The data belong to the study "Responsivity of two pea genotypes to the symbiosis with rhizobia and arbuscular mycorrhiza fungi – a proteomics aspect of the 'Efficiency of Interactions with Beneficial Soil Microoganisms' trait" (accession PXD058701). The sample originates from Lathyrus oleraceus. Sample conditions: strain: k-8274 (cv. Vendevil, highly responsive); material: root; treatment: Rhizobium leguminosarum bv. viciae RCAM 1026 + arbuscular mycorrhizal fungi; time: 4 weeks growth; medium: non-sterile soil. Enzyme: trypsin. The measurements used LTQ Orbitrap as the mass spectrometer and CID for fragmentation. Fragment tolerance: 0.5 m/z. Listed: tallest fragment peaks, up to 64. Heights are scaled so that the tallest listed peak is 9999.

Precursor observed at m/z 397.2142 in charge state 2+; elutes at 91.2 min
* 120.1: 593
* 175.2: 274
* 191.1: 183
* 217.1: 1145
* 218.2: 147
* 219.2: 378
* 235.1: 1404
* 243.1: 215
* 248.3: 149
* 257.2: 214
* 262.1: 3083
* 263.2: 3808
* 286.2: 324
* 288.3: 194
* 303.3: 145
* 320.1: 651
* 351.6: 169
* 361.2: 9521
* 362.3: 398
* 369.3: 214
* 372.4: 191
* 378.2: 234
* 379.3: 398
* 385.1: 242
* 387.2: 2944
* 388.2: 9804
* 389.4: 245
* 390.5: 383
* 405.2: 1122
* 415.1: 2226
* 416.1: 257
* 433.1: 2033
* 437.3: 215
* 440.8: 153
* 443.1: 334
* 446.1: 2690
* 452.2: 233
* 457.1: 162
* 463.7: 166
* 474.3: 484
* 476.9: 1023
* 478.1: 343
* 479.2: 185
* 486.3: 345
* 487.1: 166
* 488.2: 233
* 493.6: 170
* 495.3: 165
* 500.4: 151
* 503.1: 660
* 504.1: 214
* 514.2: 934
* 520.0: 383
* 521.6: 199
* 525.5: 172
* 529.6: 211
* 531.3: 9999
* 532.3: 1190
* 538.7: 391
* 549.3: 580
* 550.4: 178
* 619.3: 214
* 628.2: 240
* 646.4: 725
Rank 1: FDGLVSR
Match confidence: firm, 99%
Theoretical neutral mass: 792.4130 Da
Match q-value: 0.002
Taxon: Pisum sativum
Measured neutral mass: 792.414 Da
Residues whose order the peaks leave open: none
Assignments:
- y1, 175.2
- y2, 262.1
- y3, 361.2
- y4, 474.3
- y5, 531.3
- y6, 646.4
- b2, 263.2
- b3, 320.1
- b4, 433.1
- b5, 532.3
- b6, 619.3
- b5-H2O, 514.2
- a2, 235.1
- a4, 405.2
- parent-H2O++, 388.2
- y3 M+1, 362.3